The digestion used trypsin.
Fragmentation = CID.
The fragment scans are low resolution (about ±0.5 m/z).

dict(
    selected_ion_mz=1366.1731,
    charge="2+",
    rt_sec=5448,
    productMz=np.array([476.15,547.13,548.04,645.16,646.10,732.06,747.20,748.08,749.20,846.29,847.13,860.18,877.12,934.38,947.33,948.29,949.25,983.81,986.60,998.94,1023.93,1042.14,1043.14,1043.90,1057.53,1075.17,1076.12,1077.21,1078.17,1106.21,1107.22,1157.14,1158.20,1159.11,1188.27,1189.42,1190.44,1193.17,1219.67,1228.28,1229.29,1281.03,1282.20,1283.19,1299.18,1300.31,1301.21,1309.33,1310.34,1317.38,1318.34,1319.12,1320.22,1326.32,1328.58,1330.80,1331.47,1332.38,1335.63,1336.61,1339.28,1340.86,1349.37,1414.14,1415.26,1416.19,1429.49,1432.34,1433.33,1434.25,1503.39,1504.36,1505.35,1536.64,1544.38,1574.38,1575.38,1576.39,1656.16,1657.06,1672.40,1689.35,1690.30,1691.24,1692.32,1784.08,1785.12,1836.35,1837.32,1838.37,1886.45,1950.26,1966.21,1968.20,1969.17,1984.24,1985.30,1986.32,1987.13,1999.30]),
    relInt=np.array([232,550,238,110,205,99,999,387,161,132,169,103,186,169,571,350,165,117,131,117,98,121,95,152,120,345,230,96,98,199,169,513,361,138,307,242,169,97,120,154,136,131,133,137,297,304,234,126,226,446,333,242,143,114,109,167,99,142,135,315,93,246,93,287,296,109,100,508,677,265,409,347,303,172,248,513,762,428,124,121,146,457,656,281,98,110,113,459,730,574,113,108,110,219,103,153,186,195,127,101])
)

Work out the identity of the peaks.
m/z 476.15: y4
m/z 547.13: y5
m/z 646.10: y6
m/z 747.20: y7
m/z 846.29: y8
m/z 947.33: y9
m/z 1075.17: y10
m/z 1188.27: y11
m/z 1317.38: y12
m/z 1432.34: y13
m/z 1503.39: y14
m/z 1574.38: y15
m/z 1043.90: y19(2+)
m/z 1309.33: y24(2+)
m/z 645.16: b6
m/z 732.06: b7
m/z 1042.14: b9
m/z 1157.14: b10
m/z 1228.28: b11
m/z 1299.18: b12
m/z 1414.14: b13
m/z 877.12: b8-H2O
m/z 548.04: y5+i
m/z 748.08: y7+i
m/z 948.29: y9+i
m/z 1043.14: b9+i
m/z 1076.12: y10+i
m/z 1158.20: b10+i
m/z 1189.42: y11+i
m/z 1229.29: b11+i
m/z 1318.34: y12+i
m/z 1504.36: y14+i

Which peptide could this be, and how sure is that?
LPDATFSYFDAADELQTVTVADLTK, probability 0.99

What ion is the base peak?
The identity of the m/z 747.20 peak is y7: the last 7 residues (TVADLTK), charge 1+.

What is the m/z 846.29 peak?
Ion: y8. m/z: 846.29. Corresponds to the last 8 residues (VTVADLTK), charge 1+.

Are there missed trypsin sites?
It has none.